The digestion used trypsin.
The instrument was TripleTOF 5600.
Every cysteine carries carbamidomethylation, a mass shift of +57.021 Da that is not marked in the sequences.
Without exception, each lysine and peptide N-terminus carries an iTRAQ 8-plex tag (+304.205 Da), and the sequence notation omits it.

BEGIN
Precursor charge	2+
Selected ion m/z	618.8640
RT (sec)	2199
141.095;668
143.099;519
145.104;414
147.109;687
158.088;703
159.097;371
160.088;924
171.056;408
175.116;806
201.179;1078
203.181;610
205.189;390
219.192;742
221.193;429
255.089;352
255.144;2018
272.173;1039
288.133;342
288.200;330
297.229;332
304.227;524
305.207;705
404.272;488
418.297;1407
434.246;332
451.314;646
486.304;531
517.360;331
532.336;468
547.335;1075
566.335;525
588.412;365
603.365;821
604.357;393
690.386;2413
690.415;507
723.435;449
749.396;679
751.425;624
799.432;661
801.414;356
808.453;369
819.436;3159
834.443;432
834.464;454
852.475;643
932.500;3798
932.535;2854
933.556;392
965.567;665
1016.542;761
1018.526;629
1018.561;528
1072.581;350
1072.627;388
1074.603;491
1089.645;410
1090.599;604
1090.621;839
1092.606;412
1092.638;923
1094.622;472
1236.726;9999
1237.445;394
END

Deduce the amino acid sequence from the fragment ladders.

The precursor ion at m/z 618.8640 carries charge 2+, so its neutral mass is 1235.713 Da.

y series, C-terminal residue first, counted from water plus a proton (19.018):
y1 175.116: +156.098 = R
y2 272.173: +97.057 = P
y4 486.304: +214.131 = possibly L/I + T
y6 690.386: +204.082 = possibly F + G
y7 819.436: +129.050 = E
Spacing between the final y ion and MH+: 417.28 = L/I with the terminal +304.21

From the N-terminus, the b series, with one proton (1.007) as its origin:
b1 418.297: +417.290 = L/I with the terminal +304.21
b2 547.335: +129.038 = E
b3 604.357: +57.022 = G
b4 751.425: +147.068 = F
b5 852.475: +101.050 = T
b6 965.567: +113.092 = L/I
Subtract the last b ion from the whole peptide (MH+, less water): 253.14 = possibly P + R

Answer: the peptide is LEGFTLPR, with calculated mass 1235.718 Da. The ladders do not distinguish L from I.

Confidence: 99%
Labelled peaks: {"175.12": "y1", "255.14": "y2-17", "272.17": "y2", "418.30": "b1", "486.30": "y4", "547.34": "b2", "604.36": "b3", "690.39": "y6", "723.44": "a4", "751.43": "b4", "801.41": "y7-18", "819.44": "y7", "834.46": "b5-18", "852.48": "b5", "965.57": "b6", "1236.73": "prec"}